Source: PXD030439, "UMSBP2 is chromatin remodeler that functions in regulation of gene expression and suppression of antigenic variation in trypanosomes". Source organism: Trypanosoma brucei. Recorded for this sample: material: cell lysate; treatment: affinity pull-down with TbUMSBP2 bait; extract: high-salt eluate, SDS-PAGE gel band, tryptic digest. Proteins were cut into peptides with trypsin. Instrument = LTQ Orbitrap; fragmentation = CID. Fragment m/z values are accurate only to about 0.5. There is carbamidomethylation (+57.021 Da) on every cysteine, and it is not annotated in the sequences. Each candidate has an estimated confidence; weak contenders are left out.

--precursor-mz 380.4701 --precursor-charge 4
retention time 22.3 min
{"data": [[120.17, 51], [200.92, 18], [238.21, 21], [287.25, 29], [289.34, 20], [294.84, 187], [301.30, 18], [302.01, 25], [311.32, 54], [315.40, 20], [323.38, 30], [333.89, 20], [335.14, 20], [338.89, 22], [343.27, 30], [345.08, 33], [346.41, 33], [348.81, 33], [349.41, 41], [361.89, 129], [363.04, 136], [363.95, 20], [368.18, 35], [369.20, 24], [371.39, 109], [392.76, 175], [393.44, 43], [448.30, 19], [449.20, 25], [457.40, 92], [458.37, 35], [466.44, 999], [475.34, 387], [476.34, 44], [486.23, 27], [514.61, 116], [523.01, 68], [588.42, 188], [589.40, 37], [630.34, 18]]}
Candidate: KKLETSPFIEQAK [near certain, 99%]
Formula: C69H115N17O21; Theoretical neutral mass: 1517.8453 Da; Backbone bonds with an ion: 4 of 12; Observed mass: 1517.851 Da; Order not shown by the fragments: K1-P7, Q11-K13
Ion assignments: 120.17 [imm F], 294.84 [y5++], 346.41 [y3], 368.18 [y6++], 392.76 [b7++], 457.40 [y4-H2O or b8-H2O++], 466.44 [b8++], 475.34 [y4], 476.34 [y4 isotope], 523.01 [b9++], 588.42 [y5], 589.40 [y5 isotope]